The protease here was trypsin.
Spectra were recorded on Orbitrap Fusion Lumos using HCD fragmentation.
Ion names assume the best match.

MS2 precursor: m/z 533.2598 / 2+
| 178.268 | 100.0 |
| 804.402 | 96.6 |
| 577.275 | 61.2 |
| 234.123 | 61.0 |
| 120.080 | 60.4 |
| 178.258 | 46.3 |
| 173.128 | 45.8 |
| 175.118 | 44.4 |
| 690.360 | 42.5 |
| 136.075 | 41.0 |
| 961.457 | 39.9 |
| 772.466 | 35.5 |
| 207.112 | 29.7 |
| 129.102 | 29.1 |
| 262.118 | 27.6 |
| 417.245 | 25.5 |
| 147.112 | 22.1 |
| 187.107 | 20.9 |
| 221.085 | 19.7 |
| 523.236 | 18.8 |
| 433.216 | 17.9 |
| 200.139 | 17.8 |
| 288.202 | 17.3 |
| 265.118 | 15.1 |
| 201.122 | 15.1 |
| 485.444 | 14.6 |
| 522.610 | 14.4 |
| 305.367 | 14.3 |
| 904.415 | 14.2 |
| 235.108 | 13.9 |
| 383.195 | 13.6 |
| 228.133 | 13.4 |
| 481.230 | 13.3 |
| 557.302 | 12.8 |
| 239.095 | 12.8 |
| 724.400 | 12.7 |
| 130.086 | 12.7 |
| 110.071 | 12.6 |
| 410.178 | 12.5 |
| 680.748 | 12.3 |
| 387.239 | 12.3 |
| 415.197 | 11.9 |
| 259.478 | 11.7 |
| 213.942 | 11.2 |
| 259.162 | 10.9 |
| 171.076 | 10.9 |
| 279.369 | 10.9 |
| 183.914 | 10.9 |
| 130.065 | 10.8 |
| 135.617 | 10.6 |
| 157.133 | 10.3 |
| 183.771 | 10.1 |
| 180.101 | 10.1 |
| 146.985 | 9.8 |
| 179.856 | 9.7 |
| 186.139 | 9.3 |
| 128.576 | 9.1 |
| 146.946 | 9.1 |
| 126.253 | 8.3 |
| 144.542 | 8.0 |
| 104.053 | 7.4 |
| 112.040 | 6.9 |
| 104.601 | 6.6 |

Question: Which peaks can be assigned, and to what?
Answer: y1 = 175.12, y3 = 417.25, y4 = 577.28, y5 = 690.36, y6 = 804.40, b2 = 262.12, a2 = 234.12, imm F = 120.08

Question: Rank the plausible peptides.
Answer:
  NFNIC[+57.0215]LER (prob. 99%)

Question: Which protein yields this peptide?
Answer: Rabphilin-3A (RPH3A, A0A096MUB6, Papio anubis), residues 511 to 518.

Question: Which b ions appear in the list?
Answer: b2.

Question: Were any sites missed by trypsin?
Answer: It has none.